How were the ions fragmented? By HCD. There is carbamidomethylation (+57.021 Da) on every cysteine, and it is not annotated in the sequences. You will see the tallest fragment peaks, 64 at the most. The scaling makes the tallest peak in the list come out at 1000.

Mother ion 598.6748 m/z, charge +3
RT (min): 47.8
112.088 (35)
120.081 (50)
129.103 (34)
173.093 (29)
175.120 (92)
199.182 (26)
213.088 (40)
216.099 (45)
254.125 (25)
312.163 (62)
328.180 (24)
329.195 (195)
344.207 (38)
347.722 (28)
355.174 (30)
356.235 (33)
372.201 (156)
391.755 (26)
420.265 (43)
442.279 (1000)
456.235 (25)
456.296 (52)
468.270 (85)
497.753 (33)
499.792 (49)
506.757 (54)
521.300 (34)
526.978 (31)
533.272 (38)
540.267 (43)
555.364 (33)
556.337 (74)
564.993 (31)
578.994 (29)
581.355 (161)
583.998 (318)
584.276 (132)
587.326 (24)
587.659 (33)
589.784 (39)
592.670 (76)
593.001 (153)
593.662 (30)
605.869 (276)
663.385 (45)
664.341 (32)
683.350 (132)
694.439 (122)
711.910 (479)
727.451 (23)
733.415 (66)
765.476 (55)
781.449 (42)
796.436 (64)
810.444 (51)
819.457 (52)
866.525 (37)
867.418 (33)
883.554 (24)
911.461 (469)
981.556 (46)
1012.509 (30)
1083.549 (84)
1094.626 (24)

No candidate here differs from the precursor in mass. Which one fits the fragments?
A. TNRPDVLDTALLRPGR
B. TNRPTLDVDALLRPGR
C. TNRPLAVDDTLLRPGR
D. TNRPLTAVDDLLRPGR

The peptide is TNRPDVLDTALLRPGR (A).

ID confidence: high
Assigned peaks: 442.279 = y8^2 | 711.910 = y13^2 | 911.461 = b8 | 605.869 = y11^2 | 329.195 = y3 | 581.355 = y5-17 | 372.201 = b3 | 593.001 = p-17^3 | 683.350 = b6 | 584.276 = b5 | 694.439 = y6-17 | 175.120 = y1 | 468.270 = y4-17 | 1083.549 = b10 | 592.670 = p-18^3 | 556.337 = y10^2 | 733.415 = b13^2 | 796.436 = b7 | 765.476 = y7-17 | 506.757 = b9^2 | 810.444 = b15^2 | 499.792 = y9^2 | 981.556 = y9-17 | 216.099 = b2 | 663.385 = y12^2 | 540.267 = internal-PDVLD | 781.449 = y14-17^2 | 213.088 = internal-PD | 344.207 = a3 | 533.272 = b10-18^2 | 866.525 = y8-17 | 112.088 = Imm-R-17 | 497.753 = b9-18^2 | 356.235 = y6^2 | 564.993 = y15^3 | 526.978 = y14^3 | 355.174 = b3-17 | 1012.509 = b9 | 173.093 = internal-TA | 347.722 = y6-17^2 | 391.755 = y7^2 | 456.235 = b8^2 | 883.554 = y8